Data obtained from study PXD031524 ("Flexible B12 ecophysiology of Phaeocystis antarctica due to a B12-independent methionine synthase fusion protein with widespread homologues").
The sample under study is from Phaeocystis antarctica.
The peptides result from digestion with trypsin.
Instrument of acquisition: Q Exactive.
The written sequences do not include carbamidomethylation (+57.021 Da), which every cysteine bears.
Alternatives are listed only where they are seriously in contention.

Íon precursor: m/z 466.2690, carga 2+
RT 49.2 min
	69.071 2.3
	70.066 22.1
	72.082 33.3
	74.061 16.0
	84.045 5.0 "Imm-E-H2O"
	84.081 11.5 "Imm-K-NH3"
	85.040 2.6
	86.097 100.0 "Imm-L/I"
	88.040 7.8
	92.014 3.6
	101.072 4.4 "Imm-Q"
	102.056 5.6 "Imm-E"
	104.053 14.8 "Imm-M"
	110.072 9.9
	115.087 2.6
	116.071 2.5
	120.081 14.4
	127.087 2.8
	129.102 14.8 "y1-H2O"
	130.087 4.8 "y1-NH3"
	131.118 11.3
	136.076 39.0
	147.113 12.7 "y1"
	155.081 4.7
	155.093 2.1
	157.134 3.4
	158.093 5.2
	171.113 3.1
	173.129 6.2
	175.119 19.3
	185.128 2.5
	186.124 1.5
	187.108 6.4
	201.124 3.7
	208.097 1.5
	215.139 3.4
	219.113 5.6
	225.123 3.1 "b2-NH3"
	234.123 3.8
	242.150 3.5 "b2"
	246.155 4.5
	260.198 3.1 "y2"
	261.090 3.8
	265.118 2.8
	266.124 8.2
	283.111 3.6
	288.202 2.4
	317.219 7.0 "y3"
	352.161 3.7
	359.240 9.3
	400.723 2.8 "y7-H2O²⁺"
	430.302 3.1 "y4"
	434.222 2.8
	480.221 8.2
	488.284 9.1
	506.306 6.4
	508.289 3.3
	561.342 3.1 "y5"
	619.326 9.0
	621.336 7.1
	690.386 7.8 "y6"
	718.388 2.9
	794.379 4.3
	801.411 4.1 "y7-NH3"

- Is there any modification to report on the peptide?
  No, there is none to report.

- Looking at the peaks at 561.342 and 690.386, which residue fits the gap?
  Spacing 129.044 -> glutamate (E), residue mass 129.043.

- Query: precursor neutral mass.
  930.523 Da, where the mass equals 2 times (m/z − 1.00728).

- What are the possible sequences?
  LQEMLGLK (confidence 99%)

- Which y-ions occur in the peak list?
  y1, y2, y3, y4, y5 and y6.